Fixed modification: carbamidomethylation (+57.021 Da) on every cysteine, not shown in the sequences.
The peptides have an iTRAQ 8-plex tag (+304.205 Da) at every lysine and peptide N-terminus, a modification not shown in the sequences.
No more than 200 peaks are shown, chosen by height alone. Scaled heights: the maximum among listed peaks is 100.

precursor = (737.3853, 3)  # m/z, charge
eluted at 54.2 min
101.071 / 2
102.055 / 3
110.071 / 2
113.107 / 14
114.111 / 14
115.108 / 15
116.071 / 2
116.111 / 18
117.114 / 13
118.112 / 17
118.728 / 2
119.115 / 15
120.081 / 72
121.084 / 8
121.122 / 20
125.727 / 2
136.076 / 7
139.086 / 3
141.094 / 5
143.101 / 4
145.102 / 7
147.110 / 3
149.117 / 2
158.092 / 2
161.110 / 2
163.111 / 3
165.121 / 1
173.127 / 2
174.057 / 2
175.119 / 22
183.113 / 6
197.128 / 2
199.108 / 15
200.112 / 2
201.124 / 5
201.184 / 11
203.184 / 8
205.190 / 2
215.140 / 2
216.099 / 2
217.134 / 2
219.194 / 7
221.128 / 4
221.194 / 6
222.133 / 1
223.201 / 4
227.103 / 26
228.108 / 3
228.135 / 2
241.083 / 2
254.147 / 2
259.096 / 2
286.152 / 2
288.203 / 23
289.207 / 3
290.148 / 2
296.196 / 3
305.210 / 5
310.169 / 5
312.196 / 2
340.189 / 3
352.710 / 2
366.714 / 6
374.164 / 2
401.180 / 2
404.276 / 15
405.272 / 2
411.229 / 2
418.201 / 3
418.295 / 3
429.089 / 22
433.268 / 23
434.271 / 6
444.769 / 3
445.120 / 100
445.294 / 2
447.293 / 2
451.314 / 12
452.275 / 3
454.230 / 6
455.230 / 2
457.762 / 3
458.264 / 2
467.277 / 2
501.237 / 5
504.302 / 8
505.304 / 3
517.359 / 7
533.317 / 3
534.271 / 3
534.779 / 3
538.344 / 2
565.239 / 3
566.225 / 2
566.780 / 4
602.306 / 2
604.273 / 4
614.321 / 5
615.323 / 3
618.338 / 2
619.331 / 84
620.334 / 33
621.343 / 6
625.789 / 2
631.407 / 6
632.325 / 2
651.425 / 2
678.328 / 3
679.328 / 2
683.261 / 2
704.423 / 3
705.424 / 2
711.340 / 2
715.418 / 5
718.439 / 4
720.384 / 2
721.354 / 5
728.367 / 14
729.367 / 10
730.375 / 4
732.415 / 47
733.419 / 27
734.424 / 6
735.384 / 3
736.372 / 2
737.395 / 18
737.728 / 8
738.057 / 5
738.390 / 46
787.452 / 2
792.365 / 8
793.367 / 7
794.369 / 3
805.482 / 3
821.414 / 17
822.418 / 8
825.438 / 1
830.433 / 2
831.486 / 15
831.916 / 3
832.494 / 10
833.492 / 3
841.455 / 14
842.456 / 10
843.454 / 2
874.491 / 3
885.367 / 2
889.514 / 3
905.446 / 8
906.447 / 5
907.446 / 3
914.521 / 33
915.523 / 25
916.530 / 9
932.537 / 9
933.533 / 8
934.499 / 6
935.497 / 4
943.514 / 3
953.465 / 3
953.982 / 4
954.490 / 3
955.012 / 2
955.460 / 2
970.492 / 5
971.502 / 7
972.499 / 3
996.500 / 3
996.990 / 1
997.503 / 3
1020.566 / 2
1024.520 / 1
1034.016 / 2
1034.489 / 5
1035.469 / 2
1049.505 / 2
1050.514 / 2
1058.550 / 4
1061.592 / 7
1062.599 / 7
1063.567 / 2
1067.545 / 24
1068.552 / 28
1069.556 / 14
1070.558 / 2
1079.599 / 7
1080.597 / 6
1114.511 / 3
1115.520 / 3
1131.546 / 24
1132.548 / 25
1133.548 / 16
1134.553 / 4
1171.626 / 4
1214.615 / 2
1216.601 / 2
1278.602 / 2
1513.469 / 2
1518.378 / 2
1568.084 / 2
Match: QADIVTFPEINLM(ox)NER, probability 99%
Chemical formula: C89[13C]7H156N25[15N]O31S
Precursor error: -0.7 ppm
Intensity explained: 54%
Bonds covered: 14 of 15
Identified fragments: b3+ 619.331, b4+ 732.415, b3+ iso1 620.334, b6-H2O+ 914.521, y9-CH4SO+ iso1 1068.552, b4+ iso1 733.419, y9+ iso1 1132.548, b6-H2O+ iso1 915.523, y9-CH4SO+ 1067.545, y9+ 1131.546, b1+ 433.268, y1+ 175.119, tag reporter 121.122, tag reporter 116.111, tag reporter 118.112, y9+ iso2 1133.548, b5+ 831.486, tag reporter 119.115, tag reporter 115.108, y6-CH4SO+ 728.367, tag reporter 113.107, tag reporter 114.111, y9-CH4SO+ iso2 1069.556, y7-CH4SO+ 841.455, tag reporter 117.114, y6-CH4SO+ iso1 729.367, b5+ iso1 832.494, y7-CH4SO+ iso1 842.456, b6+ 932.537, b6-H2O+ iso2 916.530, b2+ 504.302, y6+ 792.365, y7+ 905.446, b6+ iso1 933.533, b7-H2O+ 1061.592, b7+ 1079.599, b7-H2O+ iso1 1062.599, y6+ iso1 793.367, b3+ iso2 621.343, internal PEIN 454.230, b7+ iso1 1080.597, b4+ iso2 734.424, b1+ iso1 434.271, tag ion 305.210, y7+ iso1 906.447, y8-CH4SO+ 970.492, y4-CH4SO+ 501.237, y5-CH4SO+ 614.321, y8+ 1034.489, y9+ iso3 1134.553, y6-CH4SO+ iso2 730.375, y9-NH3+ iso1 1115.520, imm(E) 102.055, y4+ 565.239, y5+ 678.328, a4+ 704.423, b5+ iso2 833.492, y9-NH3+ 1114.511, b2+ iso1 505.304, internal PEI 340.189, y3+ 418.201, y5-CH4SO+ iso1 615.323, y7+ iso2 907.446, y6+ iso2 794.369, y7-CH4SO+ iso2 843.454, a1+ 405.272, y1-NH3+ 158.092, imm(Q) 101.071, y2-H2O+ 286.152, y5+ iso1 679.328, y10-CH4SO+ 1214.615, y3-NH3+ 401.180, a4+ iso1 705.424, b3-NH3+ 602.306, y9-CH4SO+ iso3 1070.558, y10+ 1278.602, internal FPE 374.164, internal PEIN iso1 455.230

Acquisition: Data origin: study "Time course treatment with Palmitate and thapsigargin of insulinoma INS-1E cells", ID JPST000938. The biological material was derived from Rattus rattus. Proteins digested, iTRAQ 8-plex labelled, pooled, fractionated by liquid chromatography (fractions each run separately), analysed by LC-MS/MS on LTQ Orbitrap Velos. Experimental condition: material: INS-1E insulinoma cells; strain: INS-1E. enzyme=trypsin. The instrument in this experiment was LTQ Orbitrap Velos; ions were fragmented by HCD.